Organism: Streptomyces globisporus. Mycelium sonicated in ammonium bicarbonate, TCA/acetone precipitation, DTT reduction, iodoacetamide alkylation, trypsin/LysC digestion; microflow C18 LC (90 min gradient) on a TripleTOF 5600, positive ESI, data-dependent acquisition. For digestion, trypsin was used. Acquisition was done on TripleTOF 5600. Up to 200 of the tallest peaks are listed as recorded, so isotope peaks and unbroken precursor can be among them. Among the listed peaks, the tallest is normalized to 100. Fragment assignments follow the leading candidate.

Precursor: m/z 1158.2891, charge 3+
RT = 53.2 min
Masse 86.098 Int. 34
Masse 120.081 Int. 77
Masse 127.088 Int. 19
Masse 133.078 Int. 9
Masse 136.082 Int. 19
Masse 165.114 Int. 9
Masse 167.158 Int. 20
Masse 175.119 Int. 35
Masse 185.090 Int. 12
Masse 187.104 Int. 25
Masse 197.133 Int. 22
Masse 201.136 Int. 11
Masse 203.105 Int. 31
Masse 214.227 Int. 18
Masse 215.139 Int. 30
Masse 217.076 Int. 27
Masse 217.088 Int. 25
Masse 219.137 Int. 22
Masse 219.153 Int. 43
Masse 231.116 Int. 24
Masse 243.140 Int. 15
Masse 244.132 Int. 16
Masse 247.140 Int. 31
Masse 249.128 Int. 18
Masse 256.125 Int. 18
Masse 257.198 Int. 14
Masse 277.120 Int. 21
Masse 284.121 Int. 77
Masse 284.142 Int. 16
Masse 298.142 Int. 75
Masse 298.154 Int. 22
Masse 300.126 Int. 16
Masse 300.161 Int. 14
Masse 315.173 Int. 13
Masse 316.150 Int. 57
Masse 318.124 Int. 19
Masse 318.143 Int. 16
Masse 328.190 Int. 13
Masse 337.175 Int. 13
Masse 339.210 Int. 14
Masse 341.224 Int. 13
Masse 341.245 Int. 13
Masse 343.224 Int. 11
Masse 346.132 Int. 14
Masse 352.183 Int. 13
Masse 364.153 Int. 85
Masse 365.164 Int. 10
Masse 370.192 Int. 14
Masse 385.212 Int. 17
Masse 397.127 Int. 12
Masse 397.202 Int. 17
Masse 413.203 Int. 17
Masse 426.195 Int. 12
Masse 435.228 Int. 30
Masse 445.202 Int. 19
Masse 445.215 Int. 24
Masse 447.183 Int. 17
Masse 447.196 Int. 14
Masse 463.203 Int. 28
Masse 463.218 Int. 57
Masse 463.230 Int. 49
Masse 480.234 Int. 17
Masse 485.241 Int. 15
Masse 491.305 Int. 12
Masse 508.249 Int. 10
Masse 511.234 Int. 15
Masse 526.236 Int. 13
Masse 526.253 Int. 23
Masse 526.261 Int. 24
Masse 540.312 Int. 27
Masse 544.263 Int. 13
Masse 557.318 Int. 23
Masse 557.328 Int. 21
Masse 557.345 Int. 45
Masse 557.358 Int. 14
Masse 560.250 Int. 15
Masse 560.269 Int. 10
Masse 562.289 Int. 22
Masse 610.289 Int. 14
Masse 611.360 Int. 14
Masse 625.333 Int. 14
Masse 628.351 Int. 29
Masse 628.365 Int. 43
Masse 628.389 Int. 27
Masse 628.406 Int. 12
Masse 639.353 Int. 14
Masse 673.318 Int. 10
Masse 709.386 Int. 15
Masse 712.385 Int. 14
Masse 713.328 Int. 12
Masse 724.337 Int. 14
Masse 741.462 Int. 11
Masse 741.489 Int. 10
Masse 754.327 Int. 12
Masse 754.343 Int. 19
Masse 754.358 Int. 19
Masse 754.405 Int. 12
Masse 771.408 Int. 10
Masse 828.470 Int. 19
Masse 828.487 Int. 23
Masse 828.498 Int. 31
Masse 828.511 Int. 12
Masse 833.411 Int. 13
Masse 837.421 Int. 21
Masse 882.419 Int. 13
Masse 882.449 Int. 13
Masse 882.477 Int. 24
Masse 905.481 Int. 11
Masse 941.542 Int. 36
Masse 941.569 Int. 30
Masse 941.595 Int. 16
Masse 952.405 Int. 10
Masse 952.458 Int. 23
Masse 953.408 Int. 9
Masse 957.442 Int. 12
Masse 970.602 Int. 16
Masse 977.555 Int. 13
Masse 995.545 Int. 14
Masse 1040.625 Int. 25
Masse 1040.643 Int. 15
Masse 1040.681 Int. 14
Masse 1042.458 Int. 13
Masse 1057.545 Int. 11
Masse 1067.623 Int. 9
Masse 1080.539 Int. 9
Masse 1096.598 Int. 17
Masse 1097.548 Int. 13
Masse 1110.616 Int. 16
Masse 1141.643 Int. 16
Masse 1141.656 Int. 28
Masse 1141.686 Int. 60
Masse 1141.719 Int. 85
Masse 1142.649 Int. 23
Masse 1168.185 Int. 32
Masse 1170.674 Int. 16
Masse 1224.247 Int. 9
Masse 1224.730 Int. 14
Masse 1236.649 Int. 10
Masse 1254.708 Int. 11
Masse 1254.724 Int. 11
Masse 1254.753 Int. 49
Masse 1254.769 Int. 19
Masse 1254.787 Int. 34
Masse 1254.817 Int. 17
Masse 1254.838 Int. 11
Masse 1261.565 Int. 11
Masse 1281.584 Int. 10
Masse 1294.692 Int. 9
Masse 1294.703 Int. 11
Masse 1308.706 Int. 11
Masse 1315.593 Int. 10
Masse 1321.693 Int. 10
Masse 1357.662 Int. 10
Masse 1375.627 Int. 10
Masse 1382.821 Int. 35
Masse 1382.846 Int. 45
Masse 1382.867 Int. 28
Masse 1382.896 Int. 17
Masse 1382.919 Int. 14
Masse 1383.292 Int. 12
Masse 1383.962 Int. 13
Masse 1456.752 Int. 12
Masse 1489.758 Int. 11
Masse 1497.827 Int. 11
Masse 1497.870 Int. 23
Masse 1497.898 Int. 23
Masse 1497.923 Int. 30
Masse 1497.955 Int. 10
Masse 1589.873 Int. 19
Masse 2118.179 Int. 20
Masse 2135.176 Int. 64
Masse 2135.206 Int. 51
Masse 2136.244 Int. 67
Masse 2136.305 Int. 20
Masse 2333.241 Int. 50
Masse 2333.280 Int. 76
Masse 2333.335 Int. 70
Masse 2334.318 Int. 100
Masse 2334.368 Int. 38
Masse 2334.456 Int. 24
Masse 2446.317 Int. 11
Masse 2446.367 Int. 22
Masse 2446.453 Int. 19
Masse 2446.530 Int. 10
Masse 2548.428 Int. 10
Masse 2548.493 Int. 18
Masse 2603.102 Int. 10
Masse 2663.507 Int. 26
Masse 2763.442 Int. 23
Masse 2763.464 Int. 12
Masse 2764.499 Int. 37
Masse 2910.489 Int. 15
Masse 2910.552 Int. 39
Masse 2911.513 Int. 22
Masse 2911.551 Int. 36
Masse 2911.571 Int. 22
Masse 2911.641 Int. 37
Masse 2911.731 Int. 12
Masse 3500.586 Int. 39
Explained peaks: y1 +R at 175.12; y5 at 557.35; y6 +A at 628.39; y7 +I at 741.46; y8 +S at 828.50; y9 +L at 941.57; y10 +V at 1040.64; y11 +T at 1141.69; y12 +I at 1254.77; y13 +K at 1382.87; y14 +D at 1497.90; y20 at 2136.24; y22 +PT at 2334.37; y24 +TL at 2548.49; y25 +D at 2663.51; y26 +T at 2764.50; y27 +F at 2911.64; b2 +VS at 187.10; b3 +E at 316.15; b4 +F at 463.22; b5 +V at 562.29; y5-NH3 at 540.31; y6-NH3 at 611.36; y20-H2O at 2118.18; y21-NH3^2+ at 1110.62; b3-H2O at 298.14; b4-H2O at 445.20; internal SEF at 364.15; internal PGELE at 526.25; L/I immonium at 86.10; F immonium at 120.08
Leading candidate: VSEFVFTDTLPTPGELELDKITVLSIAPTIAR (99%)
Modified residues: none; Formula: C159H258N36O50; Precursor mass error: -8.6 ppm; Matched intensity: 25%; Source protein: Ribose-phosphate pyrophosphokinase (prs, A0A423UY03); Species: Streptomyces globisporus; Precursor neutral mass: 3471.845 Da; Order not fixed by the main ion series: V1-S2, T9-L10, P11-T12, P13-L18, P28-A31